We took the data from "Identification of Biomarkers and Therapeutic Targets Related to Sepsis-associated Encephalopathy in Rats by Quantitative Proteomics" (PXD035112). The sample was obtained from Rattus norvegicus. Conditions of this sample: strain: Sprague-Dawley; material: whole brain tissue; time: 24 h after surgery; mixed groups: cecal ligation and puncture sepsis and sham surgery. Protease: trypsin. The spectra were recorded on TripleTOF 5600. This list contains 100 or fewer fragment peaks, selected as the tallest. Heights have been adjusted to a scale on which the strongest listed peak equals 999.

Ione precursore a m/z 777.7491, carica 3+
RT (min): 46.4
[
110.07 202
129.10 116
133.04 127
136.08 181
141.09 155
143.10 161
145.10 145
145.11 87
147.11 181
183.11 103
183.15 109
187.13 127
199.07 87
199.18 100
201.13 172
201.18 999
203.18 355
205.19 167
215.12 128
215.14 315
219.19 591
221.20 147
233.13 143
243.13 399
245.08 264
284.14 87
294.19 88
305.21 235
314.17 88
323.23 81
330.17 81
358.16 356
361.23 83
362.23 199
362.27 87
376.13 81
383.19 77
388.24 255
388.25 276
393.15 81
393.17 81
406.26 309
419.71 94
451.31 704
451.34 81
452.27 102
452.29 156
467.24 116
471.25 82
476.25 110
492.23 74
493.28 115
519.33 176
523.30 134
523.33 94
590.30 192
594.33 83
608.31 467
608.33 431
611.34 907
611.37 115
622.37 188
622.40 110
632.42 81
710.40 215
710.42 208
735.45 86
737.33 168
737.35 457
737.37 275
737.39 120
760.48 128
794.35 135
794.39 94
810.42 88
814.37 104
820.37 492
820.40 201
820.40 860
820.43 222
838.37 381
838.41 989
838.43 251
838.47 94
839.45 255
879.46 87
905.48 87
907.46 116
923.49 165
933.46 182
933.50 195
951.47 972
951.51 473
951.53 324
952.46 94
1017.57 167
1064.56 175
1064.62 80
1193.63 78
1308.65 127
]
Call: [+304.2054]-TSDETLLEDAIEVC[+57.0215]K[+304.2054], 99%
Error: +5.1 ppm
Backbone bonds with an ion: 12 of 14
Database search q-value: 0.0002
Protein match: Ubiquitin carboxyl-terminal hydrolase isozyme L3 (Uchl3, Q91Y78)
Protein positions: 196-210
Stretches of unproven order: S2-D3, A10-I11
What each peak is: C(cam) immonium at 133.04, int(LED) at 358.16, b_1 at 406.26, y_1 at 451.31, b_3-H2O at 590.30, y_2-NH3 at 594.33, b_3 at 608.33, y_2 at 611.34, y_3 at 710.42, b_4 at 737.37, a_5 at 810.42, b_5-H2O at 820.40, b_5 at 838.41, y_4 at 839.45, b_6-H2O at 933.50, b_6 at 951.51, b_7 at 1064.56, b_8 at 1193.63, b_9 at 1308.65